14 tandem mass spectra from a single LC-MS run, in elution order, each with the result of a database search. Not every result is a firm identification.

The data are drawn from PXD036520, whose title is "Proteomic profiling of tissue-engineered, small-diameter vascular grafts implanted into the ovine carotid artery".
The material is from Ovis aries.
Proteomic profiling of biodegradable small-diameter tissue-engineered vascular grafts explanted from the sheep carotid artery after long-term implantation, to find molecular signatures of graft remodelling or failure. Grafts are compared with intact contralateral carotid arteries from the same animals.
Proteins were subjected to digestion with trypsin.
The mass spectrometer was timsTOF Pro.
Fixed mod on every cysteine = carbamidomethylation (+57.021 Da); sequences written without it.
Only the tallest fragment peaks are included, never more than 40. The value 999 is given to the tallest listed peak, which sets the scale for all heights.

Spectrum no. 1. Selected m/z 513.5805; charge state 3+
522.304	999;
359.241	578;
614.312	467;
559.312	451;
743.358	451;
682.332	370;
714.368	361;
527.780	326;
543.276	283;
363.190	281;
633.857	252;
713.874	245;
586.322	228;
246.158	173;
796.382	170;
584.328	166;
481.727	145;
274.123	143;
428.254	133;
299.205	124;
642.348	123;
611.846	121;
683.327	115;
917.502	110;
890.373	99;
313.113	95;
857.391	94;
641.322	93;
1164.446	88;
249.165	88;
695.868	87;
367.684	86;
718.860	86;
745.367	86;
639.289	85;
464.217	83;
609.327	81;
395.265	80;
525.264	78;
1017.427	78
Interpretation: KAVEDAENCYLAR (0.99)
Modifications: only the fixed ones | Share of listed intensity explained: 52% | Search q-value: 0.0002 | Protein match: Signal recognition particle receptor subunit beta (JEQ12_001804, A0A836AQP3) | Protein's organism: Ovis aries
Interpreted peaks: 522.304 -> y4 | 359.241 -> y3 | 614.312 -> b6 | 743.358 -> b7 | 682.332 -> y5 | 543.276 -> b5 | 586.322 -> a6 | 246.158 -> y2 | 796.382 -> y6 | 428.254 -> b4 | 299.205 -> b3 | 857.391 -> b8 | 525.264 -> b5-H2O | 1017.427 -> b9

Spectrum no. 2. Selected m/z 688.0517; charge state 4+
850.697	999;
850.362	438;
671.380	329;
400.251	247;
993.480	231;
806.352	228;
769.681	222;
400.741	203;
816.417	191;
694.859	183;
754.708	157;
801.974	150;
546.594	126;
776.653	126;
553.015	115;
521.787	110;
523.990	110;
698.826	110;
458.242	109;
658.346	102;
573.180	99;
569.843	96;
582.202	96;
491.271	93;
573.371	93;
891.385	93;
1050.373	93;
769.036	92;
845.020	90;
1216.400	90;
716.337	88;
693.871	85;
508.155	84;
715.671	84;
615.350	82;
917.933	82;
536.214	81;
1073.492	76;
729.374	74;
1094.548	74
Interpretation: SLDECCHSESSAACLNEKGPQLTR (0.90)
Modifications: only the fixed ones | Share of listed intensity explained: 43% | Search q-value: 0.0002
Interpreted peaks: 850.697 -> y22^3+ isotope | 850.362 -> y22^3+ | 671.380 -> y6 | 400.251 -> y7^2+ | 816.417 -> y15^2+ | 521.787 -> y9^2+ | 658.346 -> y11^2+ | 693.871 -> y12^2+ | 715.671 -> y19^3+ | 729.374 -> y13^2+

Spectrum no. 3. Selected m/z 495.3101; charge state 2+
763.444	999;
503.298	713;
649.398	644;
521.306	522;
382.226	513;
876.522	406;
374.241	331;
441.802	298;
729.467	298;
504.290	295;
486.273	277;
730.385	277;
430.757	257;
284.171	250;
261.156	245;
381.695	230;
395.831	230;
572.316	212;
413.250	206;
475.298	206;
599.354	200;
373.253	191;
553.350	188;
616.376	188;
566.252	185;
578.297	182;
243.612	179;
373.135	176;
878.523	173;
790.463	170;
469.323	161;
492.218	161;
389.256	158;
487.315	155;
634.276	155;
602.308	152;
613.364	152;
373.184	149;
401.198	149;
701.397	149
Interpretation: LLNKFLNK (0.99)
Modifications: none | Share of listed intensity explained: 55% | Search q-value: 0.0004
Interpreted peaks: 763.444 -> y6 | 503.298 -> y4-H2O | 649.398 -> y5 | 521.306 -> y4 | 382.226 -> y6^2+ | 876.522 -> y7 | 374.241 -> y3 | 729.467 -> b6 | 504.290 -> y4-NH3 | 261.156 -> y2 | 413.250 -> b7-H2O^2+ | 599.354 -> b5-NH3 | 616.376 -> b5 | 469.323 -> b4 | 389.256 -> int(KFL)

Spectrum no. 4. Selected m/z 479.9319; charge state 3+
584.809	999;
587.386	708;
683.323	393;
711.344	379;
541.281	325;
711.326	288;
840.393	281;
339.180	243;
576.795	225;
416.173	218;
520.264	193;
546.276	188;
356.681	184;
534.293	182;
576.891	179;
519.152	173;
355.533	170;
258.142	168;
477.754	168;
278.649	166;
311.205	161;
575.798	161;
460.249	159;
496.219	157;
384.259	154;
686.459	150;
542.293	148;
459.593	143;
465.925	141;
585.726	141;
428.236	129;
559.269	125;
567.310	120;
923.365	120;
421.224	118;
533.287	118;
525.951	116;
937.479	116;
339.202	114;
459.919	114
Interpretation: GVLTSGHQPSSVLR (0.60); else another sequence or form (0.40)
Interpreted peaks: 584.809 -> y11^2+ | 534.293 -> y10^2+ | 575.798 -> b12^2+
Likely also present: RHPEYAVSVLLR/3 at m/z 480.61, with 520.264 -> b4 | 587.386 -> y5 | 683.323 -> b5 | 686.459 -> y6

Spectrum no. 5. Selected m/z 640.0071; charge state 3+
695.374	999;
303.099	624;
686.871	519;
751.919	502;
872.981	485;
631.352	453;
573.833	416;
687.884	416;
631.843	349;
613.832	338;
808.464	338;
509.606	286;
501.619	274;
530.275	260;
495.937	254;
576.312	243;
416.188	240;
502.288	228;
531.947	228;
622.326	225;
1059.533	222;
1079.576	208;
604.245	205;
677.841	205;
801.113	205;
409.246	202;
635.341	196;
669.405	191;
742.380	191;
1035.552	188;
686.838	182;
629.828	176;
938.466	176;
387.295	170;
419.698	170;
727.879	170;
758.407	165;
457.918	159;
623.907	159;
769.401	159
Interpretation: [Acetyl]-MELIQDTSRPPAKYVK (0.90)
Modifications: acetylation on the N-terminus | Share of listed intensity explained: 44% | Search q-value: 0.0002
Interpreted peaks: 695.374 -> y12^2+ | 303.099 -> b2 | 686.871 -> y12-NH3^2+ | 751.919 -> y13^2+ | 872.981 -> y15^2+ | 631.352 -> y11^2+ | 573.833 -> y10^2+ | 808.464 -> y14^2+ | 501.619 -> y13^3+ | 416.188 -> b3 | 409.246 -> y3

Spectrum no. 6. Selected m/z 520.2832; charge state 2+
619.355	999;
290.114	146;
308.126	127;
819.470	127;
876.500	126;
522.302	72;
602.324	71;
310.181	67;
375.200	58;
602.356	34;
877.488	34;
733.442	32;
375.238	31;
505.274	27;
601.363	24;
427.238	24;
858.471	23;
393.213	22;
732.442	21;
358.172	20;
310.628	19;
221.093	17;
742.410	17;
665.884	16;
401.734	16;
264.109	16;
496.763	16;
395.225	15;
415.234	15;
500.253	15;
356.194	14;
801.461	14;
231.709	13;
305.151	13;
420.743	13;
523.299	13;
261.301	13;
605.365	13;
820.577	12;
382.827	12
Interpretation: YGSLPFSIR (0.99)
Modifications: none | Share of listed intensity explained: 80% | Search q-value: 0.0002
Interpreted peaks: 619.355 -> y5 | 290.114 -> b3-H2O | 308.126 -> b3 | 819.470 -> y7 | 876.500 -> y8 | 522.302 -> y4 | 602.324 -> y5-NH3 | 310.181 -> y5^2+ | 375.238 -> y3 | 505.274 -> y4-NH3 | 858.471 -> y8-H2O | 732.442 -> y6 | 221.093 -> b2 | 401.734 -> y7-NH3^2+ | 500.253 -> b5-H2O | 801.461 -> y7-H2O

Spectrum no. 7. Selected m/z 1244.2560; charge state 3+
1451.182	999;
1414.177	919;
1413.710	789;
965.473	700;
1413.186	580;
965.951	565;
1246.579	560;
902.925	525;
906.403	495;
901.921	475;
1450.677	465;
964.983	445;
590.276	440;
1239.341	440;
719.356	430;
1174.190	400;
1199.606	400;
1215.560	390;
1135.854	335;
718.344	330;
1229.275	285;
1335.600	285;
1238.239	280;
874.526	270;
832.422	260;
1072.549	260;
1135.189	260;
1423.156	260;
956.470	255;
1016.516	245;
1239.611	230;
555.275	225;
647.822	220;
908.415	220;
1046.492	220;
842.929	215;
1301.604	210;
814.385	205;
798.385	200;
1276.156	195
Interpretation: TLNPEYLGQDGVQREEVPAADLSDQVPDTESETK (0.60); else another sequence or form (0.40)
Interpreted peaks: 1451.182 -> y27^2+ isotope | 1413.186 -> b26^2+ | 906.403 -> y8 | 901.921 -> y17^2+ | 1450.677 -> y27^2+ | 964.983 -> b17^2+ | 718.344 -> b6 | 1335.600 -> y12 | 1238.239 -> precursor-H2O^3+ | 956.470 -> b17-NH3^2+ | 1016.516 -> b9 | 555.275 -> b5 | 814.385 -> b7-NH3

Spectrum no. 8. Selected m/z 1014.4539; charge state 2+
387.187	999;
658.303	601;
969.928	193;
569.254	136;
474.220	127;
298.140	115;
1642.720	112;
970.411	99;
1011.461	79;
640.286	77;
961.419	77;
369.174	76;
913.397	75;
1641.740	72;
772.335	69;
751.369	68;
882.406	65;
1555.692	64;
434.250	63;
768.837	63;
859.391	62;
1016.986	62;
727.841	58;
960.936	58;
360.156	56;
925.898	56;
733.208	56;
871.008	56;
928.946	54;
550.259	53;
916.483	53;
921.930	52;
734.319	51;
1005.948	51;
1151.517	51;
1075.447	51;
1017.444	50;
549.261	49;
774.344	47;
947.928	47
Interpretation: GKFTDFWESASNPSSPEAA (0.99)
Modifications: none | Share of listed intensity explained: 76% | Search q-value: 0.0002
Interpreted peaks: 387.187 -> y4 | 658.303 -> y7 | 969.928 -> b18^2+ | 569.254 -> int(PSSPEA) | 474.220 -> y5 | 298.140 -> int(PEA) | 1011.461 -> b8 | 640.286 -> y7-H2O | 961.419 -> b18-NH3^2+ | 369.174 -> y4-H2O | 913.397 -> y10-NH3 | 1641.740 -> b15 | 772.335 -> y8 | 882.406 -> b7 | 768.837 -> b14-H2O^2+ | 859.391 -> y9 | 960.936 -> b18-H2O^2+ | 925.898 -> b17-NH3^2+ | 734.319 -> b13^2+ | 1005.948 -> precursor-NH3^2+ | 1151.517 -> b10-H2O | 1017.444 -> y11 | 549.261 -> b5

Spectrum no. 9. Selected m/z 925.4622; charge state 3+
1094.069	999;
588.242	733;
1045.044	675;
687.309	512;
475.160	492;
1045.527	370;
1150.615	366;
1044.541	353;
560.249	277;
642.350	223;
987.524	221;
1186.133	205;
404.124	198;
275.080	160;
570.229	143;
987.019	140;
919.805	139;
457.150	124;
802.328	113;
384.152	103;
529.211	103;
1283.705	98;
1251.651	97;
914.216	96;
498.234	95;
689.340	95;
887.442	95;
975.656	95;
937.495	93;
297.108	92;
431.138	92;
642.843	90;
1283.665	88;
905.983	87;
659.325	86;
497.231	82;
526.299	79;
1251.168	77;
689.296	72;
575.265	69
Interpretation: GGCEAIVDTGTSLMVGPVEEVRELQK (0.90)
Modifications: only the fixed ones | Share of listed intensity explained: 74% | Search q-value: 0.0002
Interpreted peaks: 1094.069 -> y20^2+ | 588.242 -> b6 | 1045.044 -> y19^2+ isotope | 687.309 -> b7 | 475.160 -> b5 | 1150.615 -> y21^2+ | 1044.541 -> y19^2+ | 560.249 -> a6 | 642.350 -> y11^2+ | 987.524 -> y18^2+ isotope | 1186.133 -> y22^2+ | 404.124 -> b4 | 275.080 -> b3 | 570.229 -> b6-H2O | 987.019 -> y18^2+ | 457.150 -> b5-H2O | 802.328 -> b8 | 1283.705 -> y11 | 887.442 -> y24^3+

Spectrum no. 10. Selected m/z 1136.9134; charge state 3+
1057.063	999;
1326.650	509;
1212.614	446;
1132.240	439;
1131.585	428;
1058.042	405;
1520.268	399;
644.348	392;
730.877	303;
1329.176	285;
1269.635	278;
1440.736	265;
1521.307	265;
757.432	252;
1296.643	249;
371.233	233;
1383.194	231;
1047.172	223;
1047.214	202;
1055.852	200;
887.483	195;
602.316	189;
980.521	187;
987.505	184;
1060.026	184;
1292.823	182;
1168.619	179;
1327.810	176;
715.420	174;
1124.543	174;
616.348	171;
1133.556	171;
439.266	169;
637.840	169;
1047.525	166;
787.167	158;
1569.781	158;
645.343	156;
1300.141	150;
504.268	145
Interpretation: ATVVCLINDFYPGSVNVVWKADGSTINQNVK (0.90)
Modifications: only the fixed ones | Share of listed intensity explained: 41% | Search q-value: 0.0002 | Protein match: Uncharacterized protein (A0AC11CP05) | Protein's organism: Ovis aries
Interpreted peaks: 1057.063 -> y20^2+ | 1326.650 -> y24^2+ | 644.348 -> b6 | 730.877 -> y13^2+ | 1269.635 -> y23^2+ | 757.432 -> b7 | 1296.643 -> b11 | 371.233 -> b4 | 1383.194 -> y25^2+ | 602.316 -> y5 | 715.420 -> y6 | 616.348 -> a6 | 1133.556 -> b10 | 637.840 -> y12^2+

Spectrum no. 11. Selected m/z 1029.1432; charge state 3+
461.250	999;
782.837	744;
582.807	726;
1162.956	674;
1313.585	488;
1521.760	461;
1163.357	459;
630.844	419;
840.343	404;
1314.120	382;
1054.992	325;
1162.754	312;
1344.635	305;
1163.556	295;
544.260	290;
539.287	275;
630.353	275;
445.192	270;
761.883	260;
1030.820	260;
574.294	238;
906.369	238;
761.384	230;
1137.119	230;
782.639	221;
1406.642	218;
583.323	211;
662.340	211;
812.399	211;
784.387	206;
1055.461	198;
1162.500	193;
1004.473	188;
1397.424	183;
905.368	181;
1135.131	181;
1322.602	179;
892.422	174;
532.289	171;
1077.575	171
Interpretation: SFIRDYPVVSIEDPFDQDDWEAWQK (0.90)
Modifications: none | Share of listed intensity explained: 36% | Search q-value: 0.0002
Interpreted peaks: 461.250 -> y3 | 782.837 -> y12^2+ | 582.807 -> b10^2+ | 1521.760 -> b13 | 539.287 -> b9^2+ | 445.192 -> int(SIED) | 761.883 -> b13^2+ isotope | 574.294 -> b10-NH3^2+ | 761.384 -> b13^2+ | 532.289 -> y4 | 1077.575 -> b9

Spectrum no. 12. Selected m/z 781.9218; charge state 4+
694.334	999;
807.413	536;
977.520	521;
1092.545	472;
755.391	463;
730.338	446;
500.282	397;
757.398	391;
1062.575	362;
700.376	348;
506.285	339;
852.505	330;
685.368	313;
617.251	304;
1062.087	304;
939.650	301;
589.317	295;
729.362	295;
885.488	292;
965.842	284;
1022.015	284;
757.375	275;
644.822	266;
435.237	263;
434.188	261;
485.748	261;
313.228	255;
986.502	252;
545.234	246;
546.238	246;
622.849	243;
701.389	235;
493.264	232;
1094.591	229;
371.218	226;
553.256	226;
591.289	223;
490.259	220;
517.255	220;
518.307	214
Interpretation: QTFGEAIKQPGVVFIAAKFDGILGMAYPR (0.90)
Modifications: none | Share of listed intensity explained: 48% | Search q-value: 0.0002
Interpreted peaks: 694.334 -> y6 | 807.413 -> y7 | 977.520 -> y9 | 1092.545 -> y10 | 755.391 -> y14^2+ | 730.338 -> b7-NH3 | 500.282 -> int(PGVVF) | 617.251 -> b6-NH3 | 729.362 -> b7-H2O | 885.488 -> y16^2+ | 965.842 -> y27^3+ | 435.237 -> y3 | 986.502 -> b9-NH3 | 545.234 -> b5-H2O | 493.264 -> b9-H2O^2+ | 1094.591 -> b21-NH3^2+

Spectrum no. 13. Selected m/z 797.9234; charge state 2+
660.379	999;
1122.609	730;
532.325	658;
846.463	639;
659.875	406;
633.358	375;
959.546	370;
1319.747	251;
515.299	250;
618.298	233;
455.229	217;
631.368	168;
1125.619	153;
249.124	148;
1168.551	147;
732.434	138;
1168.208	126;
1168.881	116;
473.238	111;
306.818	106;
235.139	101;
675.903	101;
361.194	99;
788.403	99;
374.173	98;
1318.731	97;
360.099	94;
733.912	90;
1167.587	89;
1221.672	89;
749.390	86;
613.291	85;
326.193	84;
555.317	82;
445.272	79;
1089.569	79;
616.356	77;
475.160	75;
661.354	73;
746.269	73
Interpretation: EFPVYLWQPFLR (0.99)
Modifications: none | Share of listed intensity explained: 63% | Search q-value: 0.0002
Interpreted peaks: 660.379 -> y5 | 1122.609 -> y8 | 532.325 -> y4 | 846.463 -> y6 | 659.875 -> y10^2+ | 959.546 -> y7 | 515.299 -> y4-NH3 | 618.298 -> b5-H2O | 455.229 -> b4-H2O | 249.124 -> a2 | 473.238 -> b4 | 374.173 -> b3 | 1318.731 -> y10 | 1221.672 -> y9 | 749.390 -> b6

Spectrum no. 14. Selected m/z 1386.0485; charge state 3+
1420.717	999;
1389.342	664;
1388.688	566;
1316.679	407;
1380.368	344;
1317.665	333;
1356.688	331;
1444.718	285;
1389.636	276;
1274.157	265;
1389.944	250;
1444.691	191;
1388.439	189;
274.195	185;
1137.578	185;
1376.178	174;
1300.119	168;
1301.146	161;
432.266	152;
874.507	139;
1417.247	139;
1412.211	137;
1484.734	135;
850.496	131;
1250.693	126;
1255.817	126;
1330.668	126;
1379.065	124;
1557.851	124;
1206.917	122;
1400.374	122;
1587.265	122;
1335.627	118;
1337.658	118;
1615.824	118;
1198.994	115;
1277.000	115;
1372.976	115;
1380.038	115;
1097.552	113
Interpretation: ETLKELSLAGNGLGDEGAQLLCESLLQPGCQLESLWVK (0.60); else another sequence or form (0.40)
Interpreted peaks: 1420.717 -> b27^2+ | 1316.679 -> y11 | 1380.368 -> precursor-NH3^3+ | 1356.688 -> b26^2+ | 1444.718 -> y12 | 432.266 -> y3 | 874.507 -> y7 | 1412.211 -> b27-NH3^2+ | 1380.038 -> precursor-H2O^3+